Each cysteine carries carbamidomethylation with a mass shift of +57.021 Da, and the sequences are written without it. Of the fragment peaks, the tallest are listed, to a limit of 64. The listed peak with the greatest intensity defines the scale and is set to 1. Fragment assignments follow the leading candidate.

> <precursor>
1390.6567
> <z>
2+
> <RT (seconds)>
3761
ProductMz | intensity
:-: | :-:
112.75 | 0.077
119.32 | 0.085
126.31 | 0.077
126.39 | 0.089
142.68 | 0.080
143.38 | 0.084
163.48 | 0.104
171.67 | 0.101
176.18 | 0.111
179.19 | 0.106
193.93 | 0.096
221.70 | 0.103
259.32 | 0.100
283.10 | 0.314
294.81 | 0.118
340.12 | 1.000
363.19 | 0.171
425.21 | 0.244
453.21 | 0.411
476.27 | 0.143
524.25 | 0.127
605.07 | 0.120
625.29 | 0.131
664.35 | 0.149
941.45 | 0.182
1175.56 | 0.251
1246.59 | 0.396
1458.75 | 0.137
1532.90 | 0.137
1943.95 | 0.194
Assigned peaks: 283.10 = b3 | 340.12 = b4 | 363.19 = y3 | 425.21 = a5 | 453.21 = b5 | 476.27 = y4 | 524.25 = b6 | 625.29 = b7 | 664.35 = y6 | 941.45 = y8 | 1175.56 = y10 | 1246.59 = y11 | 1458.75 = y13 | 1943.95 = y18
Suggested sequence: ND[-18.0106]AGIATPDPGAMELVAAYNYSTLTDK
Est. probability: 0.85
Modified residues: dehydration on D2
Chemical formula: C121H186N30O43S
Calculated mass: 2779.3011 Da
Intensity explained: 71%
Backbone bonds with an ion: 13 of 26
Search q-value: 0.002
Residues the ladder does not order: N1-A3, P8-D9, P10-E14, L15-V16, A18-Y19, N20-Y21, S22-T23, T25-K27

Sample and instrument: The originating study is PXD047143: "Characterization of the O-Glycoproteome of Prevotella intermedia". The material is from Prevotella intermedia ATCC 25611 = DSM 20706. Sample details: strain: ATCC 25611. Digestion was done with trypsin. Data were collected on Orbitrap Fusion Lumos.